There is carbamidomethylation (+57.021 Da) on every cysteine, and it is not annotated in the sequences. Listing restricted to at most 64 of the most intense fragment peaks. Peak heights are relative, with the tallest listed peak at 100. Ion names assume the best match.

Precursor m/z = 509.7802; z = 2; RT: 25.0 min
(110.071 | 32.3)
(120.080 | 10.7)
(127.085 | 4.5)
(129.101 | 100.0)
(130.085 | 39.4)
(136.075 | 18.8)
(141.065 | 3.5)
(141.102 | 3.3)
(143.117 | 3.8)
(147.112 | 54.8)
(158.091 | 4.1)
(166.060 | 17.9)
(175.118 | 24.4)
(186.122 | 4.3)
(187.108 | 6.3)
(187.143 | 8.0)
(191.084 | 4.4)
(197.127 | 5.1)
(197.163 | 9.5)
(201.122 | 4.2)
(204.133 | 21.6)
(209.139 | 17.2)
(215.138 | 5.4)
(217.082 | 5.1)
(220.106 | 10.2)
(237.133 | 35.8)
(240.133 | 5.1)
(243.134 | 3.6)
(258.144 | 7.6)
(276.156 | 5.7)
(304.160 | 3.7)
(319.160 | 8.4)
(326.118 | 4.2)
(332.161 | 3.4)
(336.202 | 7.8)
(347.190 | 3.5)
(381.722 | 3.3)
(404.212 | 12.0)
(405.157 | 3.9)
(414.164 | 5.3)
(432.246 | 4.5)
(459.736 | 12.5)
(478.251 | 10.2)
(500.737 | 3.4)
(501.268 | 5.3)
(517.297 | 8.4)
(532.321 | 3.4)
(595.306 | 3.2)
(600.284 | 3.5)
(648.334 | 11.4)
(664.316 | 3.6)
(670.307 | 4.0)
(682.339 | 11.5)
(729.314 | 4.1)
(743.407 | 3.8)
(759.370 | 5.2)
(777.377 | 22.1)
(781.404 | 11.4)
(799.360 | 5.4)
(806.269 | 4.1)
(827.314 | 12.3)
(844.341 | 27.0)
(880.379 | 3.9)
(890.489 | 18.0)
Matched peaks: y1 (147.112); y2 (276.156); y3 (347.190); y4 (404.212); y5 (517.297); y6 (648.334); y7 (777.377); b7 (743.407); y1-H2O (129.101); y1-NH3 (130.085); y2-H2O (258.144); y7-H2O (759.370); p-NH3^2 (501.268)
Ranking:
#1 KLEMLGAEK - almost certain
Organism: Homo sapiens; Precursor neutral mass: 1017.546 Da

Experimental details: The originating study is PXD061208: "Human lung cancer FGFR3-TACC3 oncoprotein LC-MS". Biological source: Homo sapiens. Digestion was done with trypsin. Spectra were acquired by HCD fragmentation; the instrument was Orbitrap Exploris 480.